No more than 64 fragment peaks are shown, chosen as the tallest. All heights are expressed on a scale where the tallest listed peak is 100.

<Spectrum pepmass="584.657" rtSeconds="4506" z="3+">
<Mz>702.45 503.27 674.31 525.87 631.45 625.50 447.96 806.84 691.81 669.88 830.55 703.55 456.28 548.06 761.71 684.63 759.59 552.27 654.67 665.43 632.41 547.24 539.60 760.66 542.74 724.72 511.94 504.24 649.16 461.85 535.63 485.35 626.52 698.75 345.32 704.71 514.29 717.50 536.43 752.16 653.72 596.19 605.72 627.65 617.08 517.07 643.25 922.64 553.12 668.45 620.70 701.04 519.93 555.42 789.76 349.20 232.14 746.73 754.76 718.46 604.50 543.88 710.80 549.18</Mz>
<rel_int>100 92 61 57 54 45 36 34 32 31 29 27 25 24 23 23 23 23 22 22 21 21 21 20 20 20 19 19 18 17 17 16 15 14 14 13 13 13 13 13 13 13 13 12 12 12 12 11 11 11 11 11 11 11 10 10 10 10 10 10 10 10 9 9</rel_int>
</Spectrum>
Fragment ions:
m/z 232.14: y2 +GR
m/z 345.32: y3 +L
m/z 503.27: y5 +GT
m/z 631.45: y6 +Q
m/z 830.55: y8 +QA
m/z 649.16: y12(2+)
m/z 456.28: b4
m/z 759.59: b7 +FVG
m/z 922.64: b8 +Y
m/z 461.85: b8(2+)
m/z 625.50: b11(2+) +QAQ
m/z 789.76: b15(2+)
m/z 485.35: y5-H2O
m/z 525.87: y10(2+) or b9(2+)
m/z 702.45: y7 or b6
m/z 504.24: y5 M+1
m/z 632.41: y6 M+1
Possible peptides:
#1 SRLVFVGYQAQGTLGR: secure
Chemical formula: C78H126N24O22
Share of listed intensity explained: 41%
Bond coverage: 8 of 15
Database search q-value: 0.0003

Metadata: The sample material stems from Haloferax volcanii. Sample conditions: material: cytoplasmic extract, nickel affinity eluate; extract: His6-tag co-affinity isolation, tryptic digest. Peptides were produced with trypsin as the protease. Peptides were fragmented with CID and the spectra were recorded on LTQ Orbitrap Velos. MS2 resolution: low (0.5 m/z tolerance).